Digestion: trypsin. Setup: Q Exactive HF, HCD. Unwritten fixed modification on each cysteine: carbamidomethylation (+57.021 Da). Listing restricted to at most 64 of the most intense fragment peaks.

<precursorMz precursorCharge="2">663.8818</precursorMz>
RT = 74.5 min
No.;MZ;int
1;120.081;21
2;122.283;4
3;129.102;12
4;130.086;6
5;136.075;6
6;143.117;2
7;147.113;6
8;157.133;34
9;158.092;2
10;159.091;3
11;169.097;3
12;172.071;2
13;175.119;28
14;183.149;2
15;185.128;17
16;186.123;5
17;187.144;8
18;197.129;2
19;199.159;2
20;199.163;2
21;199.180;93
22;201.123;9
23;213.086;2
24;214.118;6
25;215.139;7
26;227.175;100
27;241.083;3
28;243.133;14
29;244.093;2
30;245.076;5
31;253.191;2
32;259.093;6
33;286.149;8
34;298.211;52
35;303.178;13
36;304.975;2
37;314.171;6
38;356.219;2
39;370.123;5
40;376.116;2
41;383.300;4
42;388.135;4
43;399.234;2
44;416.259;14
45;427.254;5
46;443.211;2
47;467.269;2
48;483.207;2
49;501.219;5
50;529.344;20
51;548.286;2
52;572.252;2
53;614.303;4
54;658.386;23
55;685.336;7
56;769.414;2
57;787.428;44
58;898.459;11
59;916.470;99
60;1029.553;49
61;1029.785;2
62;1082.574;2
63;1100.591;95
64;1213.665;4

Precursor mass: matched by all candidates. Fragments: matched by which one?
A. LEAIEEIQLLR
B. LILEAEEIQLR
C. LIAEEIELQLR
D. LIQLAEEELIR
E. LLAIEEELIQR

Answer: E
Counting the matched b and y ions gives 7 for A, 8 for B, 10 for C, 4 for D and 12 for E.

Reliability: secure, 99%
Fragment annotation: internal LA-CO at 157.133 | y1-NH3 at 158.092 | y1 at 175.119 | internal LA at 185.128 | a2 at 199.180 | internal IE-CO at 215.139 | b2 at 227.175 | internal EE-H2O at 241.083 | internal IE at 243.133 | internal EE at 259.093 | y2-NH3 at 286.149 | b3 at 298.211 | y2 at 303.178 | internal AIE at 314.171 | internal ELI at 356.219 | internal EEE-H2O at 370.123 | internal EEE at 388.135 | y3-NH3 at 399.234 | y3 at 416.259 | internal LAIE at 427.254 | internal AIEE at 443.211 | internal IEEE at 501.219 | y4 at 529.344 | y5 at 658.386 | y6-H2O at 769.414 | y6 at 787.428 | y7-H2O at 898.459 | y7 at 916.470 | y8 at 1029.553 | y9-H2O at 1082.574 | y9 at 1100.591 | y10 at 1213.665